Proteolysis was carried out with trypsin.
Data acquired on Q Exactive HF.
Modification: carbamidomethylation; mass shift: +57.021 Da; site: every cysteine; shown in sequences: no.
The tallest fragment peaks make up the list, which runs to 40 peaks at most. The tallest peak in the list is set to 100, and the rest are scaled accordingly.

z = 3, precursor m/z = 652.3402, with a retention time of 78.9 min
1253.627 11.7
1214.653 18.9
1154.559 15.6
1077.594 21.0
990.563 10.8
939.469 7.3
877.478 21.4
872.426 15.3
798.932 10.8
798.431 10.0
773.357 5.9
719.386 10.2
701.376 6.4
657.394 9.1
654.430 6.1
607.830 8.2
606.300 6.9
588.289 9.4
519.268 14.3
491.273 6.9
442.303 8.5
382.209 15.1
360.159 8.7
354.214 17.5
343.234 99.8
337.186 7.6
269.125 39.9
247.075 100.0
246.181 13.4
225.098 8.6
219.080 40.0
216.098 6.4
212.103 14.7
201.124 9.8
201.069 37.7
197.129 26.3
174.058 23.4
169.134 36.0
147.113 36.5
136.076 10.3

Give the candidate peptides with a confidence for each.
MDLPNGIHSLGYTNVPVK
Chance of being right: 99%
Next best: none

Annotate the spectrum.
  136.076 immonium Y
  147.113 y1
  169.134 internal-VP-CO
  197.129 internal-VP
  201.124 internal-SL
  212.103 internal-PN
  216.098 internal-TN
  219.080 a2
  225.098 internal-HS
  246.181 y2
  247.075 b2
  269.125 internal-PNG
  343.234 y3
  360.159 b3
  382.209 internal-LPNG
  442.303 y4
  519.268 internal-PNGIH
  606.300 internal-PNGIHS
  607.830 y11²⁺
  657.394 y6
  798.431 y15²⁺
  798.932 y15²⁺ 13C
  877.478 y8
  990.563 y9
  1077.594 y10
  1214.653 y11

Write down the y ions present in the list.
y1, y2, y3, y4, y6, y8, y9, y10, y11 and y15.

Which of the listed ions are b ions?
b2 and b3.

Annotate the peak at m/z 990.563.
The signal at m/z 990.563 corresponds to y9, namely the last 9 residues (LGYTNVPVK), charge 1+.

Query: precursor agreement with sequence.
Referenced to the computed m/z of 652.3400, the error is +0.3 ppm.